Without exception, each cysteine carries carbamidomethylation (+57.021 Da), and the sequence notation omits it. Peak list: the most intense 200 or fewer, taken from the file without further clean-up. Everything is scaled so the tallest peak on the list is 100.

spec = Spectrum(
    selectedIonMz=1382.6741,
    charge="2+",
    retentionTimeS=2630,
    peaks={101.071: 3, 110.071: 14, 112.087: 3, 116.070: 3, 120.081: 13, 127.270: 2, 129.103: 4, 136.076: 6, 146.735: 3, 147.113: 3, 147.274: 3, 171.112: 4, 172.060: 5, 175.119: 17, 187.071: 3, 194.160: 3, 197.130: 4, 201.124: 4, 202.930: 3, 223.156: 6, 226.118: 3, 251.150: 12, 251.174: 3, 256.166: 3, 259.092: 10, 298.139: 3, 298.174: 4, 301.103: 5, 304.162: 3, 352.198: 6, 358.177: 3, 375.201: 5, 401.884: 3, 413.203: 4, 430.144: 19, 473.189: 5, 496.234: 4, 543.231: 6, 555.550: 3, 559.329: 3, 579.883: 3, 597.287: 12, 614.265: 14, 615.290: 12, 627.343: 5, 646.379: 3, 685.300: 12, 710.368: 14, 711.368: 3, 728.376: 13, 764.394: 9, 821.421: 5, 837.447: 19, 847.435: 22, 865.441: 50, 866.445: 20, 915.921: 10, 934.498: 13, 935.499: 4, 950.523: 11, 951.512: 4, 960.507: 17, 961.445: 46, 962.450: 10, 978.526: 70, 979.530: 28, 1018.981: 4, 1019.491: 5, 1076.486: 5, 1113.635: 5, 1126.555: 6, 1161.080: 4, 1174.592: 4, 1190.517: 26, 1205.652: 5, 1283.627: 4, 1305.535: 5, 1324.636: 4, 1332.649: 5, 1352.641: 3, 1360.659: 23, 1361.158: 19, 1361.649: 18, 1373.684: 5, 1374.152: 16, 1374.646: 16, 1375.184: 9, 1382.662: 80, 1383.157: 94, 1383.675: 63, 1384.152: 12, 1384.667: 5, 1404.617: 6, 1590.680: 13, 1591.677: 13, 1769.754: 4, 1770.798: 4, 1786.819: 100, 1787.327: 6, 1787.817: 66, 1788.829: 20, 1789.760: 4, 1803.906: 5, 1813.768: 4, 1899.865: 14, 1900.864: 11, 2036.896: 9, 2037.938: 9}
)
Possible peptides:
1. TPLSDTLHLPVWVDNDGNCAALAER | confident
Elemental formula: C119H186N34O40S | Error: +1.8 ppm | Intensity explained: 69% | Bonds covered: 15 of 24 | Source protein: Bifunctional UDP-N-acetylglucosamine 2-epimerase/N-acetylmannosamine kinase (GNE, Q9Y223) | Organism: Homo sapiens | Residues the ladder does not order: T1-P2, L3-T6, P10-V11, G17-A20, A21-L22
Interpreted peaks: {"1786.819": "y16", "1383.157": "p(2+) isotope", "1382.662": "p(2+)", "978.526": "b9", "1787.817": "y16 isotope", "865.441": "b8", "961.445": "y9", "979.530": "b9 isotope", "1190.517": "y11", "847.435": "b8-18", "866.445": "b8 isotope", "1788.829": "y16 2nd isotope", "837.447": "a8", "960.507": "b9-18", "175.119": "y1", "1374.152": "p-17(2+)", "1374.646": "p-17(2+) isotope", "110.071": "imm. H", "710.368": "b7-18", "1899.865": "y17", "1590.680": "y14", "1591.677": "y14 isotope", "728.376": "b7", "615.290": "b6", "251.150": "int. LH", "597.287": "b6-18", "1900.864": "y17 isotope", "962.450": "y9 isotope", "352.198": "int. TLH", "1404.617": "y13", "223.156": "int. LH-28", "1803.906": "b16", "1305.535": "y12", "1373.684": "p-18(2+)", "1019.491": "y18(2+) isotope", "1076.486": "y10", "375.201": "y3", "1018.981": "y18(2+)", "298.174": "int. PLS", "496.234": "b5-18", "201.124": "int. LS", "413.203": "int. PLSD", "197.130": "int. PV", "1283.627": "y23(2+)", "171.112": "a2", "256.166": "int. AAL", "711.368": "b7-18 isotope", "559.329": "y5", "112.087": "imm. R-17", "304.162": "y2", "358.177": "y3-17"}

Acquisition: Biological source: Homo sapiens. The sample: run type: fraction series; strain: MHCC97H; material: cells; health: hepatocellular carcinoma; method: Q Exactive, data-dependent LC-MS/MS. Frag. method: HCD.